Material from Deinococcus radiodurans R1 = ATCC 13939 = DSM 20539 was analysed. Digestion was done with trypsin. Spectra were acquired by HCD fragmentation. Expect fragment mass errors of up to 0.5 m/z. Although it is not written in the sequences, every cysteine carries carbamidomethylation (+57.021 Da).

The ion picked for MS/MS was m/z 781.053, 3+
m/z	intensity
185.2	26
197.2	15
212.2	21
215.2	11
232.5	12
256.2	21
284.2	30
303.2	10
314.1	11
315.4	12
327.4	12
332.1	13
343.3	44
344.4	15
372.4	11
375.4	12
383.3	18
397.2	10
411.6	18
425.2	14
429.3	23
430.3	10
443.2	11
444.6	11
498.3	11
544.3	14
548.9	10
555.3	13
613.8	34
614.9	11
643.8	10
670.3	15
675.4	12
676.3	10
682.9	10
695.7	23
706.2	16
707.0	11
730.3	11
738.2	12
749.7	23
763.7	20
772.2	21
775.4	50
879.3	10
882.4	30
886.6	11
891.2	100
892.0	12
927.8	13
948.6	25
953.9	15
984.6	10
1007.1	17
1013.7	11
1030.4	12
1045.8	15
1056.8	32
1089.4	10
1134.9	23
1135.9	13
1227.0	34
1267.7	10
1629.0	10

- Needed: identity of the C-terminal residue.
  Lysine [K].

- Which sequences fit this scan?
  QTTDDPWSALPDRYPPGTPVK (prob. 99%)

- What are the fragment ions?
  m/z 343.3: y3
m/z 444.6: y4
m/z 613.8: y11^2
m/z 695.7: y7
m/z 706.2: y13^2
m/z 749.7: y14^2
m/z 775.4: prec-H2O^3
m/z 891.2: y16^2
m/z 948.6: y17^2
m/z 984.6: b9-H2O
m/z 1056.8: y19^2
m/z 1089.4: b20-H2O^2
m/z 1227.0: y11
m/z 1629.0: b14-H2O

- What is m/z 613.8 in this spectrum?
  Identity of m/z 613.8: y11^2 - the last 11 residues (PDRYPPGTPVK), charge 2+.